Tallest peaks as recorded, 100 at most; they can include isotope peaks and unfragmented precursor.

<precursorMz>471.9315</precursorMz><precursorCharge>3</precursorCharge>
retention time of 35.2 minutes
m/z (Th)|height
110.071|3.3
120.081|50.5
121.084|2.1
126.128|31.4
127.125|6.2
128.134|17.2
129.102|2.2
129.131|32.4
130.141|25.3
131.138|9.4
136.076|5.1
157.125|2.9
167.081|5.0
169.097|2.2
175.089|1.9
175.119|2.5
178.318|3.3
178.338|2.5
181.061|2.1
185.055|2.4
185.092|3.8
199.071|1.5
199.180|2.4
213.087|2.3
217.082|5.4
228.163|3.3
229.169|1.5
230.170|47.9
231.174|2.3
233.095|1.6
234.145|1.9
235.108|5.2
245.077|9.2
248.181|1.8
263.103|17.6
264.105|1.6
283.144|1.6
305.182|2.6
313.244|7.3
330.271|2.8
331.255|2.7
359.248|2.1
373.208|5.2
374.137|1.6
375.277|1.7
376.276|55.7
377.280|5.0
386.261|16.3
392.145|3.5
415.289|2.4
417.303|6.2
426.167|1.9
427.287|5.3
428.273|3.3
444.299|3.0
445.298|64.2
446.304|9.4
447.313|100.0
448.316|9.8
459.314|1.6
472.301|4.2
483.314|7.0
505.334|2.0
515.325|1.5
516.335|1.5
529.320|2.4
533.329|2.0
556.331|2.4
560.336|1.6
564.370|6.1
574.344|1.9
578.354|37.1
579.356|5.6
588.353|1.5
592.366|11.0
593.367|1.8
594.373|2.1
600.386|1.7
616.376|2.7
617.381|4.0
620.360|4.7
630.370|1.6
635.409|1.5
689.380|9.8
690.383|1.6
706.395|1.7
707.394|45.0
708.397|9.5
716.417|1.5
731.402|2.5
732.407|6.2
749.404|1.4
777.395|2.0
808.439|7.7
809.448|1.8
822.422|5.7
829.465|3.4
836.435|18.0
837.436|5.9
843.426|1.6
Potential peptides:
- SK[+229.1629]FDEMAK[+229.1629] - firm
Modifications: a TMT 6/10/11-plex tag on K2 and a TMT 6/10/11-plex tag on K8; Molecular formula: C57[13C]8H106N12[15N]2O18S; Calculated mass: 1412.7739 Da; Bonds covered: 6 of 7; Order taken from the database: S1-K2
Annotation: 376.276 is y1, 447.313 is y2, 578.354 is y3, 822.422 is y5, 445.298 is b2, 592.366 is b3, 707.394 is b4, 836.435 is b5, 359.248 is y1-NH3, 427.287 is b2-H2O, 428.273 is b2-NH3, 689.380 is b4-H2O, 417.303 is a2, 564.370 is a3, 808.439 is a5, 217.082 is DE-CO internal, 235.108 is FD-CO internal, 245.077 is DE internal, 263.103 is FD internal, 374.137 is FDE-H2O internal, 392.145 is FDE internal, 505.334 is K[+229.1629]F internal, 620.360 is K[+229.1629]FD internal, 749.404 is K[+229.1629]FDE internal, 120.081 is imm(F), 230.170 is intact tag, 126.128 is reporter, 127.125 is reporter, 128.134 is reporter, 129.131 is reporter, 130.141 is reporter, 131.138 is reporter, 121.084 is imm(F) isotope, 231.174 is intact tag isotope, 264.105 is FD internal isotope, 377.280 is y1 isotope, 446.304 is b2 isotope, 448.316 is y2 isotope, 579.356 is y3 isotope, 593.367 is b3 isotope, 690.383 is b4-H2O isotope, 708.397 is b4 isotope, 809.448 is a5 isotope, 837.436 is b5 isotope

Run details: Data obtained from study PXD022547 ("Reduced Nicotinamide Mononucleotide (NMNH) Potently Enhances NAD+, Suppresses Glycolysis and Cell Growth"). The sample under study is from Homo sapiens. Recorded for this sample: material: cultured cells. The protease here was trypsin. Mass spectrometer: Orbitrap Fusion Lumos. Fragmentation method: HCD.